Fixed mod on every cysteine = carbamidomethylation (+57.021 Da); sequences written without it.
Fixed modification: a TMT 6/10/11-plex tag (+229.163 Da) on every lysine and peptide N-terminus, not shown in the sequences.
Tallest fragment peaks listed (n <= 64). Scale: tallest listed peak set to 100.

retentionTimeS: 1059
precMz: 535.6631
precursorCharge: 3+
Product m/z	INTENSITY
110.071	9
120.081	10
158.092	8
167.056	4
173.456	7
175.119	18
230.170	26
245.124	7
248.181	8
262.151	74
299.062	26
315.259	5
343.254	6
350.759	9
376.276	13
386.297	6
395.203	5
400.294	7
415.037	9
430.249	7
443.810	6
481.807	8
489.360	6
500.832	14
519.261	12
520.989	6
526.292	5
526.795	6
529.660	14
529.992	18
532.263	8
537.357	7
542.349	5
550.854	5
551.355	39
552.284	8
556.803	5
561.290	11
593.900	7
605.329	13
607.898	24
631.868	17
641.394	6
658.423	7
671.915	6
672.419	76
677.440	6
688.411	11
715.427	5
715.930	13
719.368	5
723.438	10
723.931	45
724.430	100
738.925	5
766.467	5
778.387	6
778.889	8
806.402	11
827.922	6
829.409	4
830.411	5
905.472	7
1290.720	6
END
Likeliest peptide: IKVSNTLESR (secure, 99%)
Monoisotopic mass: 1603.9663 Da
Precursor error: +0.7 ppm
Intensity explained: 49%
Bonds covered: 9 of 9
Order not shown by the fragments: none
Identified fragments: 158.092 y1-NH3, 175.119 y1, 230.170 tag ion, 245.124 y2-NH3, 262.151 y2, 315.259 a1, 343.254 b1, 350.759 b2^2, 400.294 b3^2, 443.810 b4^2, 500.832 b5^2, 529.660 parent-H2O^3, 529.992 parent-NH3^3, 542.349 b6-H2O^2, 551.355 b6^2, 605.329 y5, 607.898 b7^2, 631.868 y9^2, 672.419 b8^2, 715.930 b9^2, 719.368 y6, 806.402 y7, 905.472 y8

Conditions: Species: Homo sapiens. Proteins were digested with trypsin. Mass spectrometer: Orbitrap Fusion. Fragmentation method: HCD.